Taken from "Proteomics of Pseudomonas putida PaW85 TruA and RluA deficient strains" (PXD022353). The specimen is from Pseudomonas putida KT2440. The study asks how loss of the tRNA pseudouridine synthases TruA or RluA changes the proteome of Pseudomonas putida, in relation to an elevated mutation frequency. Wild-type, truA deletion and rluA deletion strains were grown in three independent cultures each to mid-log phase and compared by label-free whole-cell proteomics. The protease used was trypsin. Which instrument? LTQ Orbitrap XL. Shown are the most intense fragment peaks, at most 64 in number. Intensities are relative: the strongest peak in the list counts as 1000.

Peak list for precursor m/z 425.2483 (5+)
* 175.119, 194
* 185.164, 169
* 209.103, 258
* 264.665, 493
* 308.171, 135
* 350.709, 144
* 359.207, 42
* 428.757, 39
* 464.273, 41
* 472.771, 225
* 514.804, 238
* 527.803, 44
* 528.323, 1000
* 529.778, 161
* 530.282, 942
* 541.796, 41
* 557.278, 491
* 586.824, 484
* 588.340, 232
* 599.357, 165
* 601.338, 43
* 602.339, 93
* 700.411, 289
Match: AHVTKPVVSYIAGVTAPAGKR - 99%
Modifications: none | Elemental formula: C96H160N28O26 | Theoretical neutral mass: 2121.2059 Da | Share of listed intensity explained: 52% | Protein's organism: Pseudomonas putida | Observed mass: 2121.205 Da | Order taken from the database: A1-H2, T4-S9, G13-V14, P17-A18, G19-K20
Fragment assignments: {"y1": 175.119, "y5": 528.323, "y5 2+": 264.665, "y6": 599.357, "y7": 700.411, "y7 2+": 350.709, "y9 2+": 428.757, "y10 2+": 464.273, "y12 2+": 602.339, "b2": 209.103, "b3": 308.171, "b10 2+": 541.796, "b18 3+": 588.340}